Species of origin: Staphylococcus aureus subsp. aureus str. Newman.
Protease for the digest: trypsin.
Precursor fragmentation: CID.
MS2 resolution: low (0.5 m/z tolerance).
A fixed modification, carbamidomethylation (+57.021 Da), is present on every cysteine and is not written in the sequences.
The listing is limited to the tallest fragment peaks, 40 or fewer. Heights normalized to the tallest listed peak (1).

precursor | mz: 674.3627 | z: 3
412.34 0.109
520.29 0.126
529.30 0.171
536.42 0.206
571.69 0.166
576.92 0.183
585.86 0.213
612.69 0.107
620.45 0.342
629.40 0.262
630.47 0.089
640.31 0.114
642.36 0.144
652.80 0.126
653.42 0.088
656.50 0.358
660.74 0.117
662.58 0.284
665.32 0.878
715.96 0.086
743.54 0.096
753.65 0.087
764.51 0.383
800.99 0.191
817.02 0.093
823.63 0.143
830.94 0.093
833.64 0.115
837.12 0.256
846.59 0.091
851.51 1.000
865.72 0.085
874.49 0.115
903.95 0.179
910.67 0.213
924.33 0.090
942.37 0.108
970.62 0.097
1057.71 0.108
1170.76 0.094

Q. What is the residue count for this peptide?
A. Length: 17 residues.

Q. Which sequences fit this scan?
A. FPIRVELDSLSVEDFVR (high, 99%)

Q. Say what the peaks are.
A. 536.42 = y4 | 665.32 = y5 | 764.51 = y6 | 851.51 = y7 | 640.31 = y11²⁺ | 970.62 = b8 | 1057.71 = b9 | 529.30 = b9²⁺ | 1170.76 = b10 | 585.86 = b10²⁺ | 629.40 = b11²⁺ | 743.54 = b13²⁺ | 800.99 = b14²⁺ | 874.49 = b15²⁺ | 924.33 = b16²⁺ | 576.92 = b10-H2O²⁺ | 620.45 = b11-H2O²⁺ | 865.72 = b15-H2O²⁺

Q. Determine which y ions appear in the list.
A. y4, y5, y6, y7 and y11.

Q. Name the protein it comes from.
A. ATP-dependent protease ATPase subunit HslU (hslU, A6QGF4), residues 350 to 366.

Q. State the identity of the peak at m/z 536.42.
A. That peak, m/z 536.42, is y4: the last 4 residues (DFVR), charge 1+.